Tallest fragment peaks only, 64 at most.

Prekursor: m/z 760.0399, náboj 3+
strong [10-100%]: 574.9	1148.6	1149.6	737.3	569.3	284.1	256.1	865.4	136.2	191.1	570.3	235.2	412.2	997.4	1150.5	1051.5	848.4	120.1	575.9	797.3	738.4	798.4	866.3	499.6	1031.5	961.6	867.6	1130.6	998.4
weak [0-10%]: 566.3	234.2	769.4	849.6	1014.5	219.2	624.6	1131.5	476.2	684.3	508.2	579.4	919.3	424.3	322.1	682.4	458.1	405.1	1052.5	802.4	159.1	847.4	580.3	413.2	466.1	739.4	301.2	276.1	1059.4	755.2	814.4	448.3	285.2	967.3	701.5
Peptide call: AFCSFQIYAVPWQGTMTLSK, probability 0.99
Modifications: none
Chemical formula: C106H156N24O28S2
Theoretical neutral mass: 2277.0962 Da
Matched intensity: 57%
Bond coverage: 12 of 19
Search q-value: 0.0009
Protein: Cystatin-C (CST3, P01034)
Residues whose order the peaks leave open: A1-F2, S4-Q6, Y8-A9, G14-T15, T17-L18, S19-K20
Ion assignments:
ion	m/z
immonium F	120.1
immonium Y	136.2
immonium W	159.1
a2	191.1
b2	219.2
y2	234.2
b3	322.1
y4	448.3
y10++	574.9
y5	579.4
y11++	624.6
b6	684.3
y7	737.3
y7 isotope	738.4
a7	769.4
b7	797.3
y8-H2O	847.4
y8-NH3	848.4
y8-NH3 isotope	849.6
y8	865.4
y8 isotope	866.3
b9	1031.5
y9	1051.5
y9 isotope	1052.5
b10	1130.6
b10 isotope	1131.5
y10	1148.6
y10 isotope	1149.6

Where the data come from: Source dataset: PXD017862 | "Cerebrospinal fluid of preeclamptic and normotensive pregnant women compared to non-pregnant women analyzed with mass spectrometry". Species sampled: Homo sapiens. Recorded for this sample: material: cerebrospinal fluid. Cleavage enzyme: trypsin. How were the spectra acquired? On Orbitrap Fusion Lumos, using HCD. The fragment scans are low resolution (about ±0.5 m/z).